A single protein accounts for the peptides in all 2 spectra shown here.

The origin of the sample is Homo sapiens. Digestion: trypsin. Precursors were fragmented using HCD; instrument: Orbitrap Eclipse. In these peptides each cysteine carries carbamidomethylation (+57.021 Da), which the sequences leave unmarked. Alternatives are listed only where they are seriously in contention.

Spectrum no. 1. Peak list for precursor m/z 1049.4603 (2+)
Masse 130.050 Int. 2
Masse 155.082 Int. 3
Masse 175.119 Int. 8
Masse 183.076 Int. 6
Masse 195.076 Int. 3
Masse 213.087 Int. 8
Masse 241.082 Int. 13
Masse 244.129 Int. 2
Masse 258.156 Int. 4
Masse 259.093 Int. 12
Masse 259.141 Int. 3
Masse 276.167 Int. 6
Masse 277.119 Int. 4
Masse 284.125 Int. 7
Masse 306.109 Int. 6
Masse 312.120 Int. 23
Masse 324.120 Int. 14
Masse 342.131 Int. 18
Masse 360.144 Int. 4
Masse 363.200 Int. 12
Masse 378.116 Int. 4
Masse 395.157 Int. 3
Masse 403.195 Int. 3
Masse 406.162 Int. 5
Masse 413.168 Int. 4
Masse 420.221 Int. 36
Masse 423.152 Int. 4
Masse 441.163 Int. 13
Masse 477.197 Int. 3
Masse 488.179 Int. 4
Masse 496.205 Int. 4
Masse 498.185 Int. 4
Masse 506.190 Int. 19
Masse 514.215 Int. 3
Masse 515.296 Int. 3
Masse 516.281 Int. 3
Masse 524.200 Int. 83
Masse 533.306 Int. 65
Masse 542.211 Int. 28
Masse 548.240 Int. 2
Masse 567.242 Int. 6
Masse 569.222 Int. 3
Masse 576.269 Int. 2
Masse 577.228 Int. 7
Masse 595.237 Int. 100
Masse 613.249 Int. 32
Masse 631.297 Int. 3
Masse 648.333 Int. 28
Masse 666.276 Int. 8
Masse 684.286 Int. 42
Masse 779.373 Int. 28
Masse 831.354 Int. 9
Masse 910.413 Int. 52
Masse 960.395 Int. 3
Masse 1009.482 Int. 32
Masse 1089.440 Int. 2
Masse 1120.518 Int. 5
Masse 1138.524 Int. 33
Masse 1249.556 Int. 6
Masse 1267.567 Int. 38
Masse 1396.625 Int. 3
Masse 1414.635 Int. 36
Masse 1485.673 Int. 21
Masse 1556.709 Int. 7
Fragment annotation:
155.08	a2
175.12	y1
183.08	b2
241.08	int. EE-H2O
244.13	int. TAA
258.16	y2-H2O
259.09	int. EE
259.14	y2-NH3
276.17	y2
277.12	int. FE
284.13	a3
312.12	b3
342.13	int. EET-H2O
360.14	int. EET
363.20	y3
378.12	int. MMD
403.20	y4-NH3
406.16	int. FEE
413.17	a4
420.22	y4
423.15	b4-H2O
441.16	b4
477.20	int. AFEE
514.22	a5
515.30	y5-H2O
516.28	y5-NH3
524.20	b5-H2O
533.31	y5
542.21	b5
595.24	b6-H2O
613.25	b6
648.33	y6
666.28	b7-H2O
684.29	b7
779.37	y7
831.35	b8
910.41	y8
960.40	b9
1009.48	y9
1089.44	b10
1120.52	y10-H2O
1138.52	y10
1249.56	y11-H2O
1267.57	y11
1396.63	y12-H2O
1414.64	y12
1485.67	y13
1556.71	y14
Ranking:
1. [-17.0265]-QAEETAAFEEVMMDIGSTR - confident

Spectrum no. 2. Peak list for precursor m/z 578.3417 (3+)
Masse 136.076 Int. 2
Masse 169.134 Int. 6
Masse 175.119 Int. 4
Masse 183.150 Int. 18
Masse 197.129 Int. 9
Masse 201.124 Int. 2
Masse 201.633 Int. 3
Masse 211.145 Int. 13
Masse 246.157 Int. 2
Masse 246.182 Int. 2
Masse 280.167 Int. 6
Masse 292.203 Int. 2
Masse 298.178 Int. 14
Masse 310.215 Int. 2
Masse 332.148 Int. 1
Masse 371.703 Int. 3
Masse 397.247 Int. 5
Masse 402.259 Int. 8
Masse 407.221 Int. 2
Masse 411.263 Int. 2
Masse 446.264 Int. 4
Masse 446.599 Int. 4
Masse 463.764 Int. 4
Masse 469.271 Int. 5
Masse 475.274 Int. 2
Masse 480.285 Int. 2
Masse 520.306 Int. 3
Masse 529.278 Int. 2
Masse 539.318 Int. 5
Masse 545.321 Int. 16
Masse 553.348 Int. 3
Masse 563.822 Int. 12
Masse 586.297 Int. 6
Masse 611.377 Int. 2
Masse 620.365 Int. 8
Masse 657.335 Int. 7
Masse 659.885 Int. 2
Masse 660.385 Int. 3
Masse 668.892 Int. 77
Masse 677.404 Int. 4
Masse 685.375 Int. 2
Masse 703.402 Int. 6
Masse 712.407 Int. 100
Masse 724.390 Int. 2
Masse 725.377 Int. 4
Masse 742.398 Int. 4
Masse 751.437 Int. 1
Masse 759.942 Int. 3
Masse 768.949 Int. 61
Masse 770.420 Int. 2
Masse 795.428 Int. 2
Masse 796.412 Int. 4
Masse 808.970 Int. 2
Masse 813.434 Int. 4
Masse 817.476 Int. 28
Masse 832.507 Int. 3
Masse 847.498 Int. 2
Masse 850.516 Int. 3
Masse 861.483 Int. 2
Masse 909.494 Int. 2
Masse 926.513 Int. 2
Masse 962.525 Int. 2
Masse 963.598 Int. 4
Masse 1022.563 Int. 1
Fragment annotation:
169.13	a2
175.12	y1
183.15	int. PL-CO
197.13	b2
201.12	int. LS
201.63	y3++
211.15	int. PL
280.17	int. PLS-H2O
292.20	b3-H2O
298.18	int. PLS
310.22	b3
371.70	y7++
397.25	b4
402.26	y3
407.22	y8++
411.26	int. LSPL
463.76	y9++
475.27	y14+++
520.31	y10++
545.32	y16+++
563.82	y11++
620.37	y12++
659.89	y13-H2O++
660.39	y13-NH3++
668.89	y13++
685.38	y6
703.40	y14-H2O++
712.41	y14++
724.39	y7-H2O
725.38	y7-NH3
742.40	y7
759.94	y15-H2O++
768.95	y15++
795.43	y8-H2O
796.41	y8-NH3
808.97	y16-NH3++
813.43	y8
817.48	y16++
909.49	y9-NH3
926.51	y9
Ranking:
1. VPLSPLSLLAGPADARR - confident

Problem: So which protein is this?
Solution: CREB-regulated transcription coactivator 2 (CRTC2, Q53ET0).

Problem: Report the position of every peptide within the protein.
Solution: QAEETAAFEEVMMDIGSTR (33-51), VPLSPLSLLAGPADARR (430-446).

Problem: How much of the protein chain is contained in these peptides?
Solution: Residues covered: 36; residues in the protein: 693; coverage: 5%.